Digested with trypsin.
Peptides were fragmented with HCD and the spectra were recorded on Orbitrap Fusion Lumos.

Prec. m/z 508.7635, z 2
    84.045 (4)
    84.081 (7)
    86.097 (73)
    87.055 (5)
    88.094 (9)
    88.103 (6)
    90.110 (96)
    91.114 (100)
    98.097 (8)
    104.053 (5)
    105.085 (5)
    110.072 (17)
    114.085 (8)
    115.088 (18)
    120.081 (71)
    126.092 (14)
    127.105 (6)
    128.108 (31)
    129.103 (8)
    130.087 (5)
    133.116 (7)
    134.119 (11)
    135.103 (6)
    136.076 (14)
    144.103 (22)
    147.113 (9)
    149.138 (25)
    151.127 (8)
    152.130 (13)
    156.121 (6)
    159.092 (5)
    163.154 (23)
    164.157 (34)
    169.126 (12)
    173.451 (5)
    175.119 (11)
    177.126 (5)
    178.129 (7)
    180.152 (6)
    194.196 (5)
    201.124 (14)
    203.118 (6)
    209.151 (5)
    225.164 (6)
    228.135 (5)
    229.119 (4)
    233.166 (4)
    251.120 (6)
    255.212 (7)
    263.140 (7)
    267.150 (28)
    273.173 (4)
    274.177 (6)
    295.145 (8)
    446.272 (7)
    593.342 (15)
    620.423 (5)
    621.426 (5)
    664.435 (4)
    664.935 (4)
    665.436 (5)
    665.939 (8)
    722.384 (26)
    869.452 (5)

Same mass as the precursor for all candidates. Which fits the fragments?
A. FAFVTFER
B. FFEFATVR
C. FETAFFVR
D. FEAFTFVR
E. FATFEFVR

B, that is, FFEFATVR.

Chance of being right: 99%
Ions assigned: 175.12 is y1 | 446.27 is y4 | 593.34 is y5 | 722.38 is y6 | 869.45 is y7 | 295.15 is b2 | 267.15 is a2 | 84.05 is immonium E-H2O | 120.08 is immonium F